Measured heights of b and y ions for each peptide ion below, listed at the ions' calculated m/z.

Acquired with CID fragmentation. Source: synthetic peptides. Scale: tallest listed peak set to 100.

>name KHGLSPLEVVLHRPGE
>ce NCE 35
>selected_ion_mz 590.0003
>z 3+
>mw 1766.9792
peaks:
205.082;1 y2 / 262.153;1 b5++ / 266.161;3 b2 / 298.151;7 y5++ / 302.135;9 y3 / 323.183;1 b3
354.693;9 y6++ / 404.227;5 y7++ / 431.743;8 b8++ / 436.267;4 b4 / 453.761;13 y8++ / 458.236;18 y4
481.277;25 b9++ / 518.283;7 y9++ / 523.299;7 b5 / 530.811;14 b10++ / 574.825;10 y10++ / 595.295;24 y5
620.352;1 b6 / 623.351;6 y11++ / 655.883;10 b12++ / 666.867;3 y12++ / 708.379;33 y6 / 723.409;9 y13++
733.436;11 b7 / 733.933;11 b13++ / 751.920;75 y14++ / 782.460;5 b14++ / 807.447;14 y7 / 810.970;24 b15++
820.449;100 y15++ / 862.478;5 b8 / 906.516;3 y8 / 961.547;6 b9 / 1035.558;1 y9 / 1060.615;2 b10
1148.642;1 y10 / 1173.699;1 b11 / 1245.695;1 y11 / 1310.758;1 b12 / 1332.727;1 y12
//

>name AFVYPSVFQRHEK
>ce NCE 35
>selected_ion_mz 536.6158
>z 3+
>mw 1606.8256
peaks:
207.111;1 y3++ / 219.113;10 b2 / 276.155;1 y2 / 285.161;1 y4++ / 318.181;4 b3 / 349.191;1 y5++
413.214;1 y3 / 422.725;1 y6++ / 472.259;1 y7++ / 481.245;2 b4 / 515.775;1 y8++ / 564.301;16 y9++
569.315;1 y4 / 578.297;1 b5 / 598.317;1 b10++ / 645.833;38 y10++ / 665.329;1 b6 / 666.846;1 b11++
695.367;100 y11++ / 697.374;1 y5 / 731.367;1 b12++ / 768.902;1 y12++ / 844.442;1 y6 / 943.511;1 y7
//

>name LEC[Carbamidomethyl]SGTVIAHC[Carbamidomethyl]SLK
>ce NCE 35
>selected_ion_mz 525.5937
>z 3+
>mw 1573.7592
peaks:
174.118;1 y3++ / 243.134;9 b2 / 254.133;1 y4++ / 260.197;1 y2 / 322.663;1 y5++ / 347.229;1 y3
358.181;1 y6++ / 403.165;3 b3 / 414.723;2 y7++ / 464.258;1 y8++ / 490.197;1 b4 / 507.260;5 y4
514.781;4 y9++ / 534.761;1 b10++ / 543.292;3 y10++ / 547.218;1 b5 / 586.808;13 y11++ / 614.776;1 b11++
644.318;3 y5 / 648.266;1 b6 / 658.292;5 b12++ / 666.824;100 y12++ / 714.834;1 b13++ / 715.356;3 y6
731.345;15 y13++ / 747.334;1 b7 / 828.440;2 y7 / 860.418;1 b8 / 927.508;1 y8 / 931.455;1 b9
1028.556;1 y9 / 1068.514;1 b10 / 1085.577;1 y10 / 1315.577;1 b12
//

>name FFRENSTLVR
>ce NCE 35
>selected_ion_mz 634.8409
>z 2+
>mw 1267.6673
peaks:
274.187;7 y2 / 288.179;1 y5++ / 295.144;10 b2 / 345.201;1 y6++ / 347.669;1 b5++ / 387.271;9 y3
391.185;1 b6++ / 441.709;1 b7++ / 451.245;23 b3 / 487.773;36 y8++ / 488.319;36 y4 / 498.251;3 b8++
561.307;15 y9++ / 575.351;22 y5 / 580.288;18 b4 / 689.394;57 y6 / 694.331;10 b5 / 781.363;8 b6
818.437;89 y7 / 882.410;19 b7 / 974.538;1 y8 / 995.495;69 b8 / 1094.563;100 b9 / 1121.606;1 y9
//

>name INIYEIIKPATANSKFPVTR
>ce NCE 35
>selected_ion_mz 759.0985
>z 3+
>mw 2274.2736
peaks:
228.134;8 b2 / 276.167;1 y2 / 310.182;1 y5++ / 341.218;9 b3 / 374.229;2 y6++ / 375.235;1 y3
417.745;2 y7++ / 472.288;20 y4 / 474.767;3 y8++ / 494.297;3 b8++ / 504.282;3 b4 / 510.285;1 y9++
560.809;4 y10++ / 578.342;1 b10++ / 596.328;4 y11++ / 619.356;27 y5 / 628.866;2 b11++ / 633.324;12 b5
644.854;60 y12++ / 664.385;1 b12++ / 708.902;47 y13++ / 721.406;30 b13++ / 746.408;11 b6 / 747.451;17 y6
764.922;1 b14++ / 765.444;6 y14++ / 821.986;48 y15++ / 834.483;6 y7 / 859.492;10 b7 / 886.507;59 y16++
902.504;7 b16++ / 948.526;6 y8 / 968.039;100 y17++ / 987.587;3 b8 / 1000.564;2 b18++ / 1019.563;2 y9
1024.581;41 y18++ / 1051.088;1 b19++ / 1081.602;7 y19++ / 1084.640;1 b9 / 1120.611;3 y10 / 1155.677;1 b10
1191.648;1 y11 / 1256.725;1 b11 / 1288.701;15 y12 / 1327.762;1 b12 / 1416.796;1 y13 / 1441.805;1 b13
1528.837;1 b14 / 1529.880;1 y14 / 1656.932;1 b15
//

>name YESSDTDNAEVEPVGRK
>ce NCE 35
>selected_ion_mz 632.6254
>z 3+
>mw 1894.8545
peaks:
230.156;1 y4++ / 278.682;1 y5++ / 293.113;9 b2 / 303.214;1 y2 / 343.203;1 y6++ / 360.235;1 y3
380.145;1 b3 / 392.737;1 y7++ / 457.259;1 y8++ / 459.304;1 y4 / 467.177;1 b4 / 492.777;1 y9++
549.799;2 y10++ / 556.357;4 y5 / 657.836;6 y12++ / 685.399;1 y6 / 715.350;7 y13++ / 758.866;12 y14++
784.468;2 y7 / 798.279;1 b7 / 802.382;100 y15++ / 866.903;7 y16++ / 875.382;1 b16++ / 912.322;1 b8
913.510;1 y8 / 983.359;1 b9 / 984.547;1 y9 / 1098.590;1 y10 / 1112.401;1 b10 / 1211.470;1 b11
1213.617;1 y11 / 1593.655;1 b15 / 1603.756;1 y15
//

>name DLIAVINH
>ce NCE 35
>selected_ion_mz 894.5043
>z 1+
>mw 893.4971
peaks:
270.120;14 y2 / 342.202;20 b3 / 383.204;33 y3 / 413.239;48 b4 / 482.272;21 y4 / 512.308;100 b5
553.309;29 y5 / 625.392;45 b6 / 666.393;17 y6 / 739.435;19 b7 / 779.477;28 y7
//

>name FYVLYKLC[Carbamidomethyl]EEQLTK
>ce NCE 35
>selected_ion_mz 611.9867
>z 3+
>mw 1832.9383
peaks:
245.155;1 y4++ / 248.160;1 y2 / 311.139;15 b2 / 361.245;1 y3 / 374.198;1 y6++ / 407.729;1 b6++
410.207;7 b3 / 454.213;1 y7++ / 464.271;1 b7++ / 489.303;1 y4 / 510.755;1 y8++ / 523.292;3 b4
544.286;1 b8++ / 574.803;2 y9++ / 618.346;1 y5 / 656.334;19 y10++ / 673.328;1 b10++ / 686.355;1 b5
712.876;38 y11++ / 737.358;1 b11++ / 747.388;1 y6 / 762.411;100 y12++ / 793.900;1 b12++ / 814.450;1 b6
843.942;5 y13++ / 844.424;5 b13++ / 907.419;1 y7 / 927.534;1 b7 / 1020.503;1 y8 / 1087.564;1 b8
1311.661;1 y10 / 1473.708;1 b11
//

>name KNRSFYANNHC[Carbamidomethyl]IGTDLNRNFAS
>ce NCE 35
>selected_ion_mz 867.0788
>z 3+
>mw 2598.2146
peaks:
243.145;1 b2 / 324.155;1 y3 / 399.246;1 b3 / 411.217;1 y7++ / 434.227;1 b7++ / 438.198;1 y4
486.278;1 b4 / 491.249;1 b8++ / 519.254;1 y9++ / 548.270;1 b9++ / 594.299;8 y5 / 604.307;3 y11++
616.800;12 b10++ / 633.347;4 b5 / 684.322;1 y12++ / 696.815;17 b11++ / 708.342;8 y6 / 753.357;43 b12++
781.868;9 b13++ / 796.410;8 b6 / 809.873;6 y14++ / 821.426;32 y7 / 832.392;100 b14++ / 866.895;1 y15++
867.447;1 b7 / 889.905;31 b15++ / 902.413;3 y16++ / 936.453;6 y8 / 946.447;5 b16++ / 981.490;5 b8
983.945;3 y17++ / 1003.469;5 b17++ / 1037.501;7 y9 / 1057.479;1 y18++ / 1081.519;4 b18++ / 1094.522;40 y10
1095.533;25 b9 / 1100.995;4 y19++ / 1138.541;1 b19++ / 1179.046;1 y20++ / 1207.607;23 y11 / 1232.592;4 b10
1236.067;1 y21++ / 1247.593;1 b21++ / 1367.637;11 y12 / 1392.623;1 b11 / 1504.696;1 y13 / 1505.707;1 b12
1562.728;1 b13 / 1618.739;1 y14 / 1778.803;1 b15
//

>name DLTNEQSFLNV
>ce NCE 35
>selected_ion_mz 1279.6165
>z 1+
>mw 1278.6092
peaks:
444.209;1 b4 / 492.282;1 y4 / 573.251;9 b5 / 579.314;2 y5 / 701.310;16 b6 / 707.372;10 y6
788.342;14 b7 / 836.415;3 y7 / 935.411;44 b8 / 950.458;4 y8 / 1048.495;100 b9 / 1051.505;6 y9
1162.537;47 b10 / 1164.589;1 y10
//

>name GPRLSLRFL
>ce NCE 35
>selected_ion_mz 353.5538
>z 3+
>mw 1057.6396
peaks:
132.102;9 y1 / 155.081;3 b2 / 156.095;3 b3++ / 212.637;8 b4++ / 218.139;1 y3++ / 256.153;48 b5++
274.681;29 y4++ / 279.170;15 y2 / 311.183;11 b3 / 312.695;26 b6++ / 318.197;27 y5++ / 374.739;1 y6++
390.746;46 b7++ / 424.267;20 b4 / 435.271;96 y3 / 452.790;50 y7++ / 464.280;100 b8++ / 501.316;10 y8++
511.299;17 b5 / 548.355;72 y4 / 624.383;1 b6 / 635.388;15 y5
//